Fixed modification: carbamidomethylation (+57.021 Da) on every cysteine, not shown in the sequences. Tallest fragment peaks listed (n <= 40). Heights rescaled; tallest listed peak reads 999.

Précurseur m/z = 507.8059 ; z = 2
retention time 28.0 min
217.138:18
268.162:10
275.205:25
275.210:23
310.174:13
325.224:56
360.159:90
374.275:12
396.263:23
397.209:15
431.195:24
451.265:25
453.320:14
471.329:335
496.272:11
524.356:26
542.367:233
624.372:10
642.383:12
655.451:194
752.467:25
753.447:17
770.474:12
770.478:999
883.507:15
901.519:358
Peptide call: LMDIAPVKK [99%]
Mods: none | Calculated mass: 1013.5943 Da | Precursor error: +2.9 ppm | Intensity explained: 95% | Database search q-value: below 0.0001 | Residues whose order the peaks leave open: none
Peaks accounted for:
* 217.138 = a2
* 275.210 = y2
* 325.224 = internal-PVK
* 360.159 = b3
* 374.275 = y3
* 396.263 = internal-APVK
* 397.209 = internal-DIAP
* 431.195 = internal-MDIA
* 451.265 = y8++
* 453.320 = y4-H2O
* 471.329 = y4
* 542.367 = y5
* 655.451 = y6
* 752.467 = y7-H2O
* 753.447 = y7-NH3
* 770.478 = y7
* 883.507 = y8-H2O
* 901.519 = y8

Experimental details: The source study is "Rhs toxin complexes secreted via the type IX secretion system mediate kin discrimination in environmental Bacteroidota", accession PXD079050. The material is from Chryseobacterium nematophagum. Conditions of this sample: material: culture supernatant (secreted proteins); genotype: wild type; time: overnight culture; extract: TCA precipitation. Enzyme used for proteolysis: trypsin. Mass spectrometer used: timsTOF HT.